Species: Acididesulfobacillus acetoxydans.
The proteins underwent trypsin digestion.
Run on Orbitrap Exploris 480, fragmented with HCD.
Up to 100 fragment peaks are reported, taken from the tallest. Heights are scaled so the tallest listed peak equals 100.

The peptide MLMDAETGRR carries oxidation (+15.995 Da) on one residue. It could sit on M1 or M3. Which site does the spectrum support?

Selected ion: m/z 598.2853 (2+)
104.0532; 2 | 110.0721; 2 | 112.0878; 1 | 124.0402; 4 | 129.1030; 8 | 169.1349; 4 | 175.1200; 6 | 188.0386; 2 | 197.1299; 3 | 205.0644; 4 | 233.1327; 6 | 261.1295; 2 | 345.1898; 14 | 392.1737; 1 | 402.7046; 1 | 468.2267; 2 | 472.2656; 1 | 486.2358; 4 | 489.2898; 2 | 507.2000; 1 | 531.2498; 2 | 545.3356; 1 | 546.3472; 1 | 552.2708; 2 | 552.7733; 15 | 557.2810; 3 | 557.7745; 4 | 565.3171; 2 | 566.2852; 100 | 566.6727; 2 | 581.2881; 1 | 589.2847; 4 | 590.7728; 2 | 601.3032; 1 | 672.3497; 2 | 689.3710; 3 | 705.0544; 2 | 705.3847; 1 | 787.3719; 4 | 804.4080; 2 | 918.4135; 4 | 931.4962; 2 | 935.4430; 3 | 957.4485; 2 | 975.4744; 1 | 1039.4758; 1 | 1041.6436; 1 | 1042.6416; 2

The assignment to M1 agrees with b2 at 261.1295, y8^2 at 468.2267 and y8 at 935.4430, while the assignment to M3 does not. The modified site is M1, giving M[Oxidation]LMDAETGRR.

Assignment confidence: 99%
Matched peaks:
104.0532 → immonium M
112.0878 → immonium R-17
175.1200 → y1
197.1299 → b2-64
233.1327 → a2
261.1295 → b2
345.1898 → y6^2
392.1737 → b3
402.7046 → y7^2
468.2267 → y8^2
472.2656 → y4-17
489.2898 → y4
507.2000 → b4
566.2852 → precursor-64^2
589.2847 → precursor-18^2
601.3032 → y5-17
672.3497 → y6-17
689.3710 → y6
787.3719 → y7-17
804.4080 → y7
918.4135 → y8-17
935.4430 → y8
957.4485 → b9-64